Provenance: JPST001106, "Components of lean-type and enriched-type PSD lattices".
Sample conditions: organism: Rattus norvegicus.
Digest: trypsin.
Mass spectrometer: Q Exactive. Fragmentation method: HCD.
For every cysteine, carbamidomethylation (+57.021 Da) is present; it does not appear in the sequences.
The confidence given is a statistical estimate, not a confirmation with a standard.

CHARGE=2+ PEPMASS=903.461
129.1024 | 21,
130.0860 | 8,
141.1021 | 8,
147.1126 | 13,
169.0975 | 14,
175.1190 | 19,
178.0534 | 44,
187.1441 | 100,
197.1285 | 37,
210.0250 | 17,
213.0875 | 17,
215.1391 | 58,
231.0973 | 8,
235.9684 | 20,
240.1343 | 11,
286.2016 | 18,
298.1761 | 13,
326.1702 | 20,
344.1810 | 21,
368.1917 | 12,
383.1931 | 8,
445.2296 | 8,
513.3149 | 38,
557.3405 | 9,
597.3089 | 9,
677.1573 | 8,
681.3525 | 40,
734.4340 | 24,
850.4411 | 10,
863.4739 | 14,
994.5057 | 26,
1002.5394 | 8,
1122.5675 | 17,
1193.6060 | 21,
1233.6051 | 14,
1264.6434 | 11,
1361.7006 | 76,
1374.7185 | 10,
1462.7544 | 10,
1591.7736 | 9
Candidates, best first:
#1 TLETPAAQMEGFLNRK | 0.99
PTMs: none | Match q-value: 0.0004 | Order not shown by the fragments: T1-L2, G11-R15
Explained peaks: y1 +K = 147.1126 | y6 = 734.4340 | y7 +E = 863.4739 | y8 +M = 994.5057 | y9 +Q = 1122.5675 | y10 +A = 1193.6060 | y10²⁺ = 597.3089 | y11 +A = 1264.6434 | y12 +P = 1361.7006 | y12²⁺ = 681.3525 | y13 +T = 1462.7544 | y14 +E = 1591.7736 | b2 +TL = 215.1391 | b3 +E = 344.1810 | b4 +T = 445.2296 | y1-H2O = 129.1024 | y1-NH3 = 130.0860 | y4-NH3 = 513.3149 | b2-H2O = 197.1285 | b3-H2O = 326.1702 | a2 = 187.1441 | internal PA-CO = 141.1021 | internal PA = 169.0975 | internal ET-H2O = 213.0875 | internal ET = 231.0973 | internal PAA = 240.1343 | internal PAAQ = 368.1917